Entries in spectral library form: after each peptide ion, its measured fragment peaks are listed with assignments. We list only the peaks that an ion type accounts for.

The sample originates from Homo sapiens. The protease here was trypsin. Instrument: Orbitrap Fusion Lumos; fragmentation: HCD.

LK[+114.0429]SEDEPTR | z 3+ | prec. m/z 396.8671
175.119 511 y1
187.113 230 y3++
276.167 320 y2
355.212 88 y3-H2O
356.191 75 y3-NH3
356.235 106 b2
373.220 999 y3
443.263 73 b3
484.254 164 y4-H2O
502.264 130 y4
599.280 80 y5-H2O
617.291 103 y5
687.331 108 b5
728.319 82 y6-H2O
Estimated confidence: confident

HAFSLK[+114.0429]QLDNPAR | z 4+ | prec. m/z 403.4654
172.108 369 y3++
175.118 569 y1
181.109 245 a2
209.103 646 b2
212.103 643 internal NP
246.156 557 y2
343.209 999 y3
356.173 260 b3
425.193 453 b4-H2O
443.203 399 b4
457.250 263 y4
538.282 220 b5-H2O
Estimated confidence: confident